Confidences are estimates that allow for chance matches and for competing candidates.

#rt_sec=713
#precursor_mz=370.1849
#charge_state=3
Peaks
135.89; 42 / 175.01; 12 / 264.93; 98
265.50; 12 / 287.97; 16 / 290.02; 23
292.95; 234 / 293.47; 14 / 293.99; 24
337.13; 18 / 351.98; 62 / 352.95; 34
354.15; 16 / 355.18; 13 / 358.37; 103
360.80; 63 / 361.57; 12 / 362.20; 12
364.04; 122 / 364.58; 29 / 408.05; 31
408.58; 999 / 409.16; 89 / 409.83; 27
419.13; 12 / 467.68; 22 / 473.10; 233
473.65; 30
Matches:
1) YELQREDR - secure
Modifications: none
Molecular formula: C46H73N15O17
Monoisotopic mass: 1107.5309 Da
Precursor mass error: +1.8 ppm
Protein match: Apolipoprotein B-100 (APOB, P04114)
Neutral mass: 1107.533 Da
Peptide ends: one end was not made by the enzyme
Order taken from the database: L3-E6
Peak annotations: 290.02 = y2+, 292.95 = b2+, 364.04 = precursor-H2O+++, 408.58 = y6++, 467.68 = b7++, 473.10 = y7++

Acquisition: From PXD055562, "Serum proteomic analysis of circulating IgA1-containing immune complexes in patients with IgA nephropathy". The biological source of the sample is Homo sapiens. Digestion protease: trypsin. MS/MS acquired on LTQ Orbitrap Velos. Low-resolution MS/MS; allow 0.5 m/z on fragment masses.